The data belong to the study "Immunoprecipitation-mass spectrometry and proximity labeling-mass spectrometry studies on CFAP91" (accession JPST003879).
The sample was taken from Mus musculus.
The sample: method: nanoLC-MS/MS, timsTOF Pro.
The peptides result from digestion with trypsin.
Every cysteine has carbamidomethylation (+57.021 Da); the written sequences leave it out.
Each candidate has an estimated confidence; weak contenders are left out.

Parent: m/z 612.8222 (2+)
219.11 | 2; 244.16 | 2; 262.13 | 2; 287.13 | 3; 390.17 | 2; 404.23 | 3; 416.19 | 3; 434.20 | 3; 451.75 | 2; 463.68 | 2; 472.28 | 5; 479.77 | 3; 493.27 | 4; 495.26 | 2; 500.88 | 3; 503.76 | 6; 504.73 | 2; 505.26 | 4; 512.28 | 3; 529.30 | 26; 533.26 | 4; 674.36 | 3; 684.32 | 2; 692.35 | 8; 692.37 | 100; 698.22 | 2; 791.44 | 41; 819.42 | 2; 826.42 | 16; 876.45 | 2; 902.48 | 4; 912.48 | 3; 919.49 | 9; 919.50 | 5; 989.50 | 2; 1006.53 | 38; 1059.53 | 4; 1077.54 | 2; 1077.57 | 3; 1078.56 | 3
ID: FASQVYGPLSR - 0.99
Modified residues: none
Formula: C56H85N15O16
Calculated monoisotopic mass: 1223.6299 Da
Backbone bonds with an ion: 7 of 10
Source protein: Cilia- and flagella-associated protein 91 (Cfap91, Q8BRC6)
Residues: 366-376
Termini: one end was not made by the enzyme
Order not shown by the fragments: P8-R11
Assignments:
y6: 692.37
y7: 791.44
y9: 1006.53
y5: 529.30
y9^2: 503.76
y4: 472.28
y8: 919.50
y10-H2O: 1059.53
b5: 533.26
y8-NH3: 902.48
y10: 1077.57
ASQ internal: 287.13
b4-H2O: 416.19
y5-NH3: 512.28
b4: 434.20
y6-H2O: 674.36
y9-NH3^2: 495.26
y9-NH3: 989.50
b2: 219.11